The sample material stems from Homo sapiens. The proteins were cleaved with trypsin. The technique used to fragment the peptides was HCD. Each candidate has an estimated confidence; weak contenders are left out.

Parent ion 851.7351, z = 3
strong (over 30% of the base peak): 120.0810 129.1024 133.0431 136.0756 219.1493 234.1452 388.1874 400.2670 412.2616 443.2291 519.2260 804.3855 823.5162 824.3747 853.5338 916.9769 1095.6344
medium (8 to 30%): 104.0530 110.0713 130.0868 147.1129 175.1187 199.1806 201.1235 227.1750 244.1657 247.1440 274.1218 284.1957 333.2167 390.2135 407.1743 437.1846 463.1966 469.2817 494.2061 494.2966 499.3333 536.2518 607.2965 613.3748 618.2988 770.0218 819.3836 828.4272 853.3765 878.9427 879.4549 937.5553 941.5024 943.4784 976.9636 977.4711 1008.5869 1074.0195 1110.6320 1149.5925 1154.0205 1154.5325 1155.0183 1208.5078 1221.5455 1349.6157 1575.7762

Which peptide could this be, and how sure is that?
VFC(cam)NM(ox)ETGETC(cam)ISANPLNVPRK [almost certain, 99%]

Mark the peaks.
104.0530 imm M; 120.0810 imm F; 129.1024 y1-H2O; 130.0868 y1-NH3; 133.0431 imm C(cam); 147.1129 y1; 219.1493 a2; 247.1440 b2; 400.2670 y3; 407.1743 b3; 412.2616 y7^2; 469.2817 y8^2; 499.3333 y4; 613.3748 y5; 823.5162 y7; 828.4272 y15^2; 878.9427 y16^2; 937.5553 y8; 943.4784 y17^2; 1008.5869 y9; 1074.0195 y19^2; 1095.6344 y10; 1154.0205 y20^2